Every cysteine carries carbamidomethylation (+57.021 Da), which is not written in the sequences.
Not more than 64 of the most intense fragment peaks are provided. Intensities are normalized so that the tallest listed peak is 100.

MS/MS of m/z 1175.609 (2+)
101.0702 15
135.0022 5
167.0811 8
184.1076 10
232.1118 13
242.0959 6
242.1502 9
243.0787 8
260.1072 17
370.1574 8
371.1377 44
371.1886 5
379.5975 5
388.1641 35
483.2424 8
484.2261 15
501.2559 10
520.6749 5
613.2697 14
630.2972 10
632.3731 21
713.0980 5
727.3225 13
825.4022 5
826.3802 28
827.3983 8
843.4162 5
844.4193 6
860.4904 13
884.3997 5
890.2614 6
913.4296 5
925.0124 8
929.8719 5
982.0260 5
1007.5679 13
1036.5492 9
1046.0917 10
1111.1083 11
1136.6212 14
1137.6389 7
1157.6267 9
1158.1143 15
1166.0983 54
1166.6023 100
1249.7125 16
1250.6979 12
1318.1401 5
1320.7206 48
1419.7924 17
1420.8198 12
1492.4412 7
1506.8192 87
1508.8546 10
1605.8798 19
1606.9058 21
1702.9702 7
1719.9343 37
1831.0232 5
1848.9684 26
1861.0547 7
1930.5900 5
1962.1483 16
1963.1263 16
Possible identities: {"QMQLENVSVALEFLDRESIK selected as M+1": "fairly high"}
Formula: C102H169N27O34S | Share of listed intensity explained: 70% | Observed mass: 2349.203 Da (M+1 peak)
Peak labels:
a1	101.07
a2	232.11
b2-H2O	242.10
QL internal	242.15
b2-NH3	243.08
b2	260.11
b3-H2O	370.16
b3-NH3	371.14
b3	388.16
b4-H2O	483.24
b4-NH3	484.23
b4	501.26
b5-NH3	613.27
b5	630.30
y5	632.37
b7-H2O	825.40
b7-NH3	826.38
b7	843.42
b7 13C	844.42
y7	860.49
y8	1007.57
y18-H2O++	1036.55
prec-H2O++	1166.10
prec-NH3++	1166.60
y11	1320.72
y12	1419.79
y13	1506.82
y14	1605.88
y15	1719.93
y16	1848.97

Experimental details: The sample was sourced from Homo sapiens. The peptides result from digestion with trypsin. Ion dissociation was performed by HCD.